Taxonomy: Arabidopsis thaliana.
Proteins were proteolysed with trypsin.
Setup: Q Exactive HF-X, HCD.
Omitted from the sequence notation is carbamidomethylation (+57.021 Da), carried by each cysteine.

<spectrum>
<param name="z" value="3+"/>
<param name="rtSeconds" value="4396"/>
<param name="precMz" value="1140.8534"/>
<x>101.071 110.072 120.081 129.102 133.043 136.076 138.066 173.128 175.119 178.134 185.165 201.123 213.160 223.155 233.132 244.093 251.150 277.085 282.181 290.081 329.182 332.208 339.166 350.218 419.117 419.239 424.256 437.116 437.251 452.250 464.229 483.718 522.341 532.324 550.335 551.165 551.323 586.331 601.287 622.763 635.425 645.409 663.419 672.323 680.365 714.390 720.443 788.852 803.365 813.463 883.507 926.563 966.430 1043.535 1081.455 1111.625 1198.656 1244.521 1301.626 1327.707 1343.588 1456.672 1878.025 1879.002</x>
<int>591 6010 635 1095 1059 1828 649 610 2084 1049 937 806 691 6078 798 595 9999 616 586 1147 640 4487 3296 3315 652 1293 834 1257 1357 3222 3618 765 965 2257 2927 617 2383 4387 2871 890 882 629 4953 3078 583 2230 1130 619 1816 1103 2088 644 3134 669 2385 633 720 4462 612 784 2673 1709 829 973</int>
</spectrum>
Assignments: {"175.119": "y1 +R", "464.229": "y4 +GTM", "601.287": "y5 +H", "672.323": "y6 +A", "803.365": "y7 +M", "966.430": "y8 +Y", "483.718": "y8²⁺", "1081.455": "y9 +D", "1244.521": "y10 +Y", "622.763": "y10²⁺", "1343.588": "y11 +V", "1456.672": "y12 +L", "251.150": "b2 +HL", "350.218": "b3 +V", "437.251": "b4 +S", "550.335": "b5 +L", "663.419": "b6 +I", "720.443": "b7 +G", "883.507": "b8 +Y", "1043.535": "b9 +C", "1301.626": "b11 +EE", "419.239": "b4-H2O", "532.324": "b5-H2O", "645.409": "b6-H2O", "223.155": "a2", "522.341": "a5", "635.425": "a6", "173.128": "int(SL-CO)", "185.165": "int(LV-CO)", "201.123": "int(SL)", "213.160": "int(LV)", "244.093": "int(EN)", "277.085": "int(EM[Oxidation])", "290.081": "int(CE)", "437.116": "int(CEM[Oxidation])", "110.072": "H immonium", "133.043": "C(cam) immonium", "136.076": "Y immonium"}
Peptide: HLVSLIGYCEENCEM[Oxidation]ILVYDYMAHGTMR
Match confidence: good
PTMs: oxidation on M15; Theoretical neutral mass: 3419.5117 Da; Explained intensity: 71%; Bonds covered: 19 of 27